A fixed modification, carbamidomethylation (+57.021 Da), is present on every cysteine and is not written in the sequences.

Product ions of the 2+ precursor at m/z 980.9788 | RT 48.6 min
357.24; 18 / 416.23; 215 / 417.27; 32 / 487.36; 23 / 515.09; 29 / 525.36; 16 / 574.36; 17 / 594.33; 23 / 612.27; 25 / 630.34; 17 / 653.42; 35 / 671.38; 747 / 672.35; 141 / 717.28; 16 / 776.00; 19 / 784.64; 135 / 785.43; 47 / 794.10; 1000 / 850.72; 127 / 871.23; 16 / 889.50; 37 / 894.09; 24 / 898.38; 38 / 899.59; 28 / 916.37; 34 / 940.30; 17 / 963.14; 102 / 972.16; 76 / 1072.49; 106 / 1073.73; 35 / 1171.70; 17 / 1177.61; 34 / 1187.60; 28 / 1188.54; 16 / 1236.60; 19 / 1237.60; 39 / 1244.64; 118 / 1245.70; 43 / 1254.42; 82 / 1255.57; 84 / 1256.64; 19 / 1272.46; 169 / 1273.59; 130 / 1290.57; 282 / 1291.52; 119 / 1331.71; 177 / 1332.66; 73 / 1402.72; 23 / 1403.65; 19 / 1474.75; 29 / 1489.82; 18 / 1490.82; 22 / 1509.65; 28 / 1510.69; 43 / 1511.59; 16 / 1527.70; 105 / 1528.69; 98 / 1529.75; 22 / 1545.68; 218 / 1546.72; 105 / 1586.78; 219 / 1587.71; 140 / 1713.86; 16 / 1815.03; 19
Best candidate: SSSLPSASGDSSNLPSAPATK (very strong)
Mods: none; Molecular formula: C80H133N23O34; From protein: Enhancer trap locus 4 (Etl4, A0A8I6GEH8); Location: 1861-1881; Organism: Rattus norvegicus; Order not fixed by the main ion series: P5-S6, P18-A19, T20-K21
Labelled peaks: 794.10: y17++; 671.38: y7; 1290.57: b14; 1586.78: y17; 1545.68: b17; 416.23: y4; 1331.71: y14; 1272.46: b14-H2O; 672.35: y7 13C; 1587.71: y17 13C; 784.64: y8; 850.72: y18++; 1291.52: b14 13C; 1244.64: y13; 1072.49: y11; 1546.72: b17 13C; 1527.70: b17-H2O; 972.16: p-H2O++; 1332.66: y14 13C; 1245.70: y13 13C; 898.38: y9; 889.50: b10; 653.42: y7-H2O; 1177.61: b13; 417.27: y4 13C; 1474.75: b16; 1187.60: y12; 612.27: b7-H2O; 894.09: y19++; 1402.72: y15; 487.36: y5; 594.33: y12++; 1403.65: y15 13C; 630.34: b7; 574.36: y6; 1188.54: y12 13C; 1713.86: b19

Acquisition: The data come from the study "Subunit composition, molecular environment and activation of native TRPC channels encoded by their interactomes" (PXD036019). The study's record names Mus musculus and Rattus norvegicus. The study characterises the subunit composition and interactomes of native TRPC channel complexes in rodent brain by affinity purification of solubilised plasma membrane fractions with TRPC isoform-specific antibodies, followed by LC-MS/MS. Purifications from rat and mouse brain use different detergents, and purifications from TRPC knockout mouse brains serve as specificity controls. Conditions of this sample: material: brain plasma membrane-enriched fraction; extract: solubilised in ComplexioLyte CL-91. Digestion enzyme: trypsin. Fragment masses are of low resolution, good to about 0.5 m/z.